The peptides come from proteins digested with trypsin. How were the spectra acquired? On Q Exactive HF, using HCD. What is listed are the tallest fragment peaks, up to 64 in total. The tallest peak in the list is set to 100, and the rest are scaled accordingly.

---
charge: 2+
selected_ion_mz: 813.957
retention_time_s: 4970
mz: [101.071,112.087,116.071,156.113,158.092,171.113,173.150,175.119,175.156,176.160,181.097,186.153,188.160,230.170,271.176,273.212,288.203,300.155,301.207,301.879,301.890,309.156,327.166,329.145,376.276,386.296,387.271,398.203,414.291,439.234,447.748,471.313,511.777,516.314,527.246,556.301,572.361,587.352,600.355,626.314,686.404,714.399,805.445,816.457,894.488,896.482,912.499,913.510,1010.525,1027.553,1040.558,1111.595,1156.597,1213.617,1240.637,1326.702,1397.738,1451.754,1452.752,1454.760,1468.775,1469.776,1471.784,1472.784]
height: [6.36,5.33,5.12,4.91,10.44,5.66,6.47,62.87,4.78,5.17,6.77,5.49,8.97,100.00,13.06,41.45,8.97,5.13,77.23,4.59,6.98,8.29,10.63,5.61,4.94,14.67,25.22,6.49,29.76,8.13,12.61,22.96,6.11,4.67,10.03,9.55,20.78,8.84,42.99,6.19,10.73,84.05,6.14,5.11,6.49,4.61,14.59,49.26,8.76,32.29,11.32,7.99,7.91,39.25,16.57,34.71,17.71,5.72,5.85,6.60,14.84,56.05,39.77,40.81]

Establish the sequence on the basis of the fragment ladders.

The neutral mass is 1625.899 Da for the 2+ precursor at m/z 813.957.

The y ladder begins at 19.018 (water plus a proton) and is read from the C-terminus:
y1 175.119: +156.101 = R
y2 288.203: +113.084 = L/I
y3 387.271: +99.068 = V
y4 516.314: +129.043 = E
y5 587.352: +71.038 = A
y7 816.457: +229.105 = a gap (could be Q + T, in either order)
y8 913.510: +97.053 = P
y9 1027.553: +114.043 = N
y10 1156.597: +129.044 = a gap consistent with E
y11 1213.617: +57.020 = G
y12 1326.702: +113.085 = L/I
From the end of the y ladder to the whole peptide (MH+): 300.20 = A with the terminal +229.16

The b series is read from the N-terminus and starts from a proton (1.007):
b1 301.207: +300.200 = A with the terminal +229.16
b2 414.291: +113.084 = L/I
b3 471.313: +57.022 = G
b4 600.355: +129.042 = a gap consistent with E
b5 714.399: +114.044 = N
b7 912.499: +198.100 = a gap (could be P + T, in either order)
b8 1040.558: +128.059 = Q
b9 1111.595: +71.037 = A
b10 1240.637: +129.042 = E
Mass difference, last b ion to MH+ minus H2O: 368.26 = a stretch of undetermined residues

From b 912.499, y 816.457 and the neutral mass: 101.04 = T

Result: (+229.16)-ALG[129.042]NPTQAEVLR, incomplete where a mass is shown. L is written for L/I.

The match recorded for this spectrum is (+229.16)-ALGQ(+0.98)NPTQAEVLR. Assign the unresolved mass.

129.042 = Q(+0.98) (calculated 129.043)
Calculated mass 1625.894 Da; observed 1625.899 Da.

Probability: 0.99
Assigned peaks: 230.17 -> whole tag | 714.40 -> b5 | 301.21 -> b1 | 175.12 -> y1 | 913.51 -> y8 | 600.36 -> b4 | 273.21 -> a1 | 1213.62 -> y11 | 1326.70 -> y12 | 1027.55 -> y9 | 414.29 -> b2 | 387.27 -> y3 | 471.31 -> b3 | 572.36 -> a4 | 1240.64 -> b10 | 386.30 -> a2 | 912.50 -> b7 | 271.18 -> y2-NH3 | 1040.56 -> b8 | 686.40 -> a5 | 327.17 -> int PTQ | 158.09 -> y1-NH3 | 527.25 -> int PTQAE | 288.20 -> y2 | 587.35 -> y5 | 1010.53 -> y9-NH3 | 309.16 -> int PTQ-H2O | 1111.60 -> b9 | 1156.60 -> y10 | 398.20 -> int PTQA | 894.49 -> b7-H2O | 101.07 -> immonium Q | 626.31 -> int PTQAEV | 805.45 -> precursor-NH3^2+ | 171.11 -> int LG | 329.15 -> int QAE | 112.09 -> immonium R-NH3 | 300.16 -> int LGQ(+0.98) | 816.46 -> y7 | 516.31 -> y4 | 896.48 -> y8-NH3